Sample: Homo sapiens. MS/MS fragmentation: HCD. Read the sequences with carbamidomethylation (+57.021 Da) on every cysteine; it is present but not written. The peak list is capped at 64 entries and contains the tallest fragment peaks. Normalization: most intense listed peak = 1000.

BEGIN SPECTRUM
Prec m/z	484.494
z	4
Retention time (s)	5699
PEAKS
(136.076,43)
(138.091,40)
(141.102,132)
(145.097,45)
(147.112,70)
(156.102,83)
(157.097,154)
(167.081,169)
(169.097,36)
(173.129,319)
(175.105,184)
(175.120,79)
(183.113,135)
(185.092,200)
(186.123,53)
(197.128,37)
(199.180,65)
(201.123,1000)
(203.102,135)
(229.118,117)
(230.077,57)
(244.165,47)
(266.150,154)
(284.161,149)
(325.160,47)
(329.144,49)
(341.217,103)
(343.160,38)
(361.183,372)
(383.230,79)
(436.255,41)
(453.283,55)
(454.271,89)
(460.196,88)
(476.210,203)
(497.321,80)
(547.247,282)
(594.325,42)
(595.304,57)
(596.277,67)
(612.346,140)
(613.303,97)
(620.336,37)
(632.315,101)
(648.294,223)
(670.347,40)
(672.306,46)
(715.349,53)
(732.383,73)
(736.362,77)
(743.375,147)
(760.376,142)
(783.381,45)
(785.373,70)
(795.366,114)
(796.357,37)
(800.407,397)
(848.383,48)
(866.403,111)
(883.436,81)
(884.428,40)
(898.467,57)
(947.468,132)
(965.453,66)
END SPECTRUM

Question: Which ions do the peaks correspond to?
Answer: 175.12 [y1] | 266.15 [internal PSV-H2O] | 284.16 [internal PSV] | 329.14 [b4] | 361.18 [y3] | 383.23 [internal PSVV] | 476.21 [y4] | 547.25 [y5] | 648.29 [y6] | 795.37 [y7] | 848.38 [y8-H2O] | 866.40 [y8] | 947.47 [y9-H2O] | 965.45 [y9]

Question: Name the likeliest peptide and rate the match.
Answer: AEGARTTPSVVAFTADGER
Confidence in the match: 0.99

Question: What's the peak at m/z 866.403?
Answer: You are looking at y8 at m/z 866.403, which corresponds to the last 8 residues (AFTADGER), charge 1+.

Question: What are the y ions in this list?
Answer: y1, y3, y4, y5, y6, y7, y8 and y9.